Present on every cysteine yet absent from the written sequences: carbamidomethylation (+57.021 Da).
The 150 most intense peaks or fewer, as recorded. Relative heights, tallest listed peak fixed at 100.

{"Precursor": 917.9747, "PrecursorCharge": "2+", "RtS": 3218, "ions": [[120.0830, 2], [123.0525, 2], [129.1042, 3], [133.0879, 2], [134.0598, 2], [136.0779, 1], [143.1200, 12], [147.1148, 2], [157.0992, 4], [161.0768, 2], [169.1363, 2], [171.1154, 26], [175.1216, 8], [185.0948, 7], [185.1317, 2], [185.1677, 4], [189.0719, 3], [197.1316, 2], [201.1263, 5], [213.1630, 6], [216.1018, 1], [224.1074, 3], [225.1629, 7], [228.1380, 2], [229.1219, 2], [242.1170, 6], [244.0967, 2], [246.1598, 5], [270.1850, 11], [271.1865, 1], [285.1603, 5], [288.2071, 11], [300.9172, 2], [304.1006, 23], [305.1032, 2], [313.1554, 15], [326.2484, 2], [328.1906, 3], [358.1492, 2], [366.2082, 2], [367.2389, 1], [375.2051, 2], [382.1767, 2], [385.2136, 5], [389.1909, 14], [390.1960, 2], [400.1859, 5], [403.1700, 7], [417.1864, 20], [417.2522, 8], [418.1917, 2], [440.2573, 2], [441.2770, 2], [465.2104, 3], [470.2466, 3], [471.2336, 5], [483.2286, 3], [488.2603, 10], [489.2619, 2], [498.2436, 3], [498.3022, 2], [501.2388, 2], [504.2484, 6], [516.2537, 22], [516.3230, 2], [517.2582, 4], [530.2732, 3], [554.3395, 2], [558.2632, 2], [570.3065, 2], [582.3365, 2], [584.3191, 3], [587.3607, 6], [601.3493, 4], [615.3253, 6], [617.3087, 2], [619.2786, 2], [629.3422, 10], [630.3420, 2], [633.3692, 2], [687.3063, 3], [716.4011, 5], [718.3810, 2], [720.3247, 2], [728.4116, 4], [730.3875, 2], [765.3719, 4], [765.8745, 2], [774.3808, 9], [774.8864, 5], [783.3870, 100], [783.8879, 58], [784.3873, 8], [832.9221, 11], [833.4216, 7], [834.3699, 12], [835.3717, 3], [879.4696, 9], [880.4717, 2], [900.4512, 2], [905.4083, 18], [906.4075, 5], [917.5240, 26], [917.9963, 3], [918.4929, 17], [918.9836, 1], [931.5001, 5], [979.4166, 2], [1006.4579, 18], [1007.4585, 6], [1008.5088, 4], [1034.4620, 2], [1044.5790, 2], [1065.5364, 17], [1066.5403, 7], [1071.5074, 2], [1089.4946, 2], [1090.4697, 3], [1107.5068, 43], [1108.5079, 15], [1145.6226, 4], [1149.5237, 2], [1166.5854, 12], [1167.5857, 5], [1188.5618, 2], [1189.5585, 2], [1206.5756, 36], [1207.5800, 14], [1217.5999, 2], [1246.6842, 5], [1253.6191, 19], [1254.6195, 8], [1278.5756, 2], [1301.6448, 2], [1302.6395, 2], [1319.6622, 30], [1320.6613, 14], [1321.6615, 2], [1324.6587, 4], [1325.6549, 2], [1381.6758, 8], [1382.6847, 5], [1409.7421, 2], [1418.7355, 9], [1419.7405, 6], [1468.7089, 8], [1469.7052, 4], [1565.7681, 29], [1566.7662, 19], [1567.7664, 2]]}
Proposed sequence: GIVPSGASTGEYEAVELR
Conf.: 99%
Lower-ranked matches: none
Elemental formula: C79H127N21O29; Theoretical neutral mass: 1833.9109 Da; Precursor error: +13.1 ppm; Explained intensity: 48%; Cleavages seen: 16 of 17; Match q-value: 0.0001; Order not fixed by the main ion series: G1-I2
Explained peaks:
imm(Y) 136.0779
a2 143.1200
int PS-28 157.0992
int VP-28 169.1363
b2 171.1154
y1 175.1216
int PS 185.0948
int IV-28 185.1677
int VP 197.1316
int VE-28 201.1263
int IV 213.1630
int SGA 216.1018
int PSG-18 224.1074
int VE 229.1219
int PSG 242.1170
b3 270.1850
b3+i 271.1865
y2 288.2071
int PSGA 313.1554
b4 367.2389
int PSGAS 400.1859
y3 417.2522
int PSGAST 501.2388
y4 516.3230
a7 554.3395
b7 582.3365
y5 587.3607
y6 716.4011
y15-18^2 774.3808
y15-18^2+i 774.8864
y15^2 783.3870
y15^2+i 783.8879
y15^2+2i 784.3873
y16^2 832.9221
y16^2+i 833.4216
y7 879.4696
y7+i 880.4717
y8 1008.5088
y9 1065.5364
y9+i 1066.5403
y10 1166.5854
y10+i 1167.5857
y11 1253.6191
y11+i 1254.6195
y12 1324.6587
y12+i 1325.6549
y13 1381.6758
y13+i 1382.6847
y14 1468.7089
y14+i 1469.7052
y15 1565.7681
y15+i 1566.7662
y15+2i 1567.7664
Probably co-isolated: GMDIVIVTTANTDEEAR, 2+, precursor 917.96. Ions: b2 189.0719, y2 246.1598, b3 304.1006, y3 375.2051, b4 417.1864, y4 504.2484, b5 516.2537, y5 619.2786, b6 629.3422, y6 720.3247, b7 728.4116, y7 834.3699, y8 905.4083, y9 1006.4579, y10 1107.5068, y11 1206.5756, y12 1319.6622, y13 1418.7355

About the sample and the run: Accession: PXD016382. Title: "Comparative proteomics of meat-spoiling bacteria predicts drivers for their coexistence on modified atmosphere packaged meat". Sample conditions: material: bacterial cells; medium: meat simulation medium; time: exponential growth phase. The protease here was trypsin. The spectra come from Q Exactive HF-X, and fragmentation was by HCD.